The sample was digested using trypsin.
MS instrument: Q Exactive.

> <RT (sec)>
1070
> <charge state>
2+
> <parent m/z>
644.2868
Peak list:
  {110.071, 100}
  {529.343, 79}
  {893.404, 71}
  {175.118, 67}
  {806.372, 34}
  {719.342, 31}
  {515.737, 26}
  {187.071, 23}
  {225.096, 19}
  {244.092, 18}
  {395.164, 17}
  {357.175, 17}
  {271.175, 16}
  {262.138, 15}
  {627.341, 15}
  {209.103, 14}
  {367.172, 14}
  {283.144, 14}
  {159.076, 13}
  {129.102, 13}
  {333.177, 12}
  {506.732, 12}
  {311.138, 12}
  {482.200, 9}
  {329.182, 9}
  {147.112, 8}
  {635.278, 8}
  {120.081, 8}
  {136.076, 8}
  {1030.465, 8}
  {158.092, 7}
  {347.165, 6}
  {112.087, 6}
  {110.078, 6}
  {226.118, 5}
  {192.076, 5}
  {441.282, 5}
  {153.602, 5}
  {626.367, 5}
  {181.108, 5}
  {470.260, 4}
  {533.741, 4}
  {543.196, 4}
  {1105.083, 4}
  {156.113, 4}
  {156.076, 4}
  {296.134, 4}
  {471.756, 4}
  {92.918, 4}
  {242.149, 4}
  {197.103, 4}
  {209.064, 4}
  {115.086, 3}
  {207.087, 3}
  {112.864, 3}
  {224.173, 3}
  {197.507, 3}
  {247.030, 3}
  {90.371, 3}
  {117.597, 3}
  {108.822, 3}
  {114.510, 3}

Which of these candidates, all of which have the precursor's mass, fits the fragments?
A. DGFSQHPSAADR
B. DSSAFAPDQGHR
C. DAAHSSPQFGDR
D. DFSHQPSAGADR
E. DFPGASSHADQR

It's C: DAAHSSPQFGDR. Matched ions (b and y): 1 for A, 1 for B, 10 for C, 1 for D and 2 for E.

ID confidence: 0.99
Fragment annotation:
imm(H) 110.071
imm(R-NH3) 112.087
imm(F) 120.081
y1-NH3 158.092
a2 159.076
y1 175.118
internal-AH-CO 181.108
b2 187.071
internal-HS-CO 197.103
internal-HS-H2O 207.087
internal-AH 209.103
internal-HS 225.096
internal-PQ 226.118
internal-AHS 296.134
y3 347.165
a4 367.172
b4 395.164
b5 482.200
y9-H2O++ 506.732
y9++ 515.737
p-H2O++ 635.278
y6 719.342
y7 806.372
y8 893.404
y9 1030.465